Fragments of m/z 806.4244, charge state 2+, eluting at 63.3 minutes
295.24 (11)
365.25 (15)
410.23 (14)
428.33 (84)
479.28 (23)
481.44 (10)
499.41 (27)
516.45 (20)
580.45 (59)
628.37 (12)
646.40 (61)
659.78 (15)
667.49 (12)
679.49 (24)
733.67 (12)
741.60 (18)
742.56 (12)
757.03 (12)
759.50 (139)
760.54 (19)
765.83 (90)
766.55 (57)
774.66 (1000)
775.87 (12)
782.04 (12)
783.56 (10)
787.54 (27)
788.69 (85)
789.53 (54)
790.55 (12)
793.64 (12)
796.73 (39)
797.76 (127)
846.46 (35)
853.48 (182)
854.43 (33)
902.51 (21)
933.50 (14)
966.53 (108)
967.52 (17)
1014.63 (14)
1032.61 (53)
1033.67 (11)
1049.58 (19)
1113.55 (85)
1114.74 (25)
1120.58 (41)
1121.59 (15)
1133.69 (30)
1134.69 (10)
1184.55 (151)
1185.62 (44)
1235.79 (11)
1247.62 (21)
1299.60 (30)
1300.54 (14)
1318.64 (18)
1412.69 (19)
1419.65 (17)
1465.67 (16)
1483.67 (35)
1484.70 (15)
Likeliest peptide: KALDAFISSVTNAM[Oxidation]K 0.99
Modifications: oxidation on M14
Chemical formula: C70H118N18O23S
Calculated monoisotopic mass: 1610.8338 Da
Cleavages seen: 11 of 14
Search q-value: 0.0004
Protein match: DNA-binding protein HU-beta (hupB, A0A0P0EZV0)
Observed mass: 1610.834 Da
Identified fragments:
365.25  y3
428.33  b4
479.28  y4
499.41  b5
580.45  y5
646.40  b6
679.49  y6
759.50  b7
760.54  b7 isotope
766.55  y7
797.76  precursor-H2O(2+)
846.46  b8
853.48  y8
854.43  y8 isotope
933.50  b9
966.53  y9
967.52  y9 isotope
1032.61  b10
1033.67  b10 isotope
1113.55  y10
1114.74  y10 isotope
1133.69  b11
1134.69  b11 isotope
1184.55  y11
1185.62  y11 isotope
1247.62  b12
1299.60  y12
1300.54  y12 isotope
1483.67  y14
1484.70  y14 isotope

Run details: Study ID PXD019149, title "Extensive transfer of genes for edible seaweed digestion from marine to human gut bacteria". Species: Bacteroides thetaiotaomicron. Bacteroides thetaiotaomicron strain 3731 was grown on seaweed-derived carrageenan or galactose as the sole carbon source, in triplicate. Soluble, secreted and membrane proteomes were enriched and analysed by LC-MS/MS to find proteins used in seaweed polysaccharide degradation. Sample conditions: strain: 3731. Proteolytic enzyme: trypsin. The measurements used LTQ Orbitrap Classic as the mass spectrometer and CID for fragmentation. Fragments were measured at unit resolution, so match them within 0.5 m/z.